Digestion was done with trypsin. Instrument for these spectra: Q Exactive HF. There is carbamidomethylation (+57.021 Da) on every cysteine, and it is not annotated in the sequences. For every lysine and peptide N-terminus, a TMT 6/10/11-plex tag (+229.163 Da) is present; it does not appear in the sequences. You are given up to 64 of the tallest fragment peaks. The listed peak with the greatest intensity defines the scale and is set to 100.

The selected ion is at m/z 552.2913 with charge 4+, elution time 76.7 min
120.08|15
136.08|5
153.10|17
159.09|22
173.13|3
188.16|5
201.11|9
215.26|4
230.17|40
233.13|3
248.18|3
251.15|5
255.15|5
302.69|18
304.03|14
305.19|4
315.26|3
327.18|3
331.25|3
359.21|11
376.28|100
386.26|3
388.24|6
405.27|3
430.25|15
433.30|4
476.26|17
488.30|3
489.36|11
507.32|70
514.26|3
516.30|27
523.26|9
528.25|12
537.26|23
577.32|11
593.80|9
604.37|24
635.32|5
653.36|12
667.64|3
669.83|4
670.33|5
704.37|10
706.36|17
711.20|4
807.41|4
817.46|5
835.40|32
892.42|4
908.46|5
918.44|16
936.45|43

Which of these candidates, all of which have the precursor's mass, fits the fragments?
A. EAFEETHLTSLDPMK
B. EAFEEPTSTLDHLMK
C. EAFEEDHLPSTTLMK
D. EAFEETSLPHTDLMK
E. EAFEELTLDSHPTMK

EAFEETHLTSLDPMK, labeled A. Matched b and y ions by option: 12 for A, 7 for B, 7 for C, 8 for D and 7 for E.

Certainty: near certain, 99%
Peak labels:
120.08,F immonium
230.17,whole tag
251.15,internal HL
302.69,y3++
359.21,b1
376.28,y1
430.25,b2
507.32,y2
528.25,b7-H2O++
537.26,b7++
577.32,b3
593.80,b8++
604.37,y3
635.32,b9-H2O++
706.36,b4
807.41,a5
835.40,b5
908.46,a6
918.44,b6-H2O
936.45,b6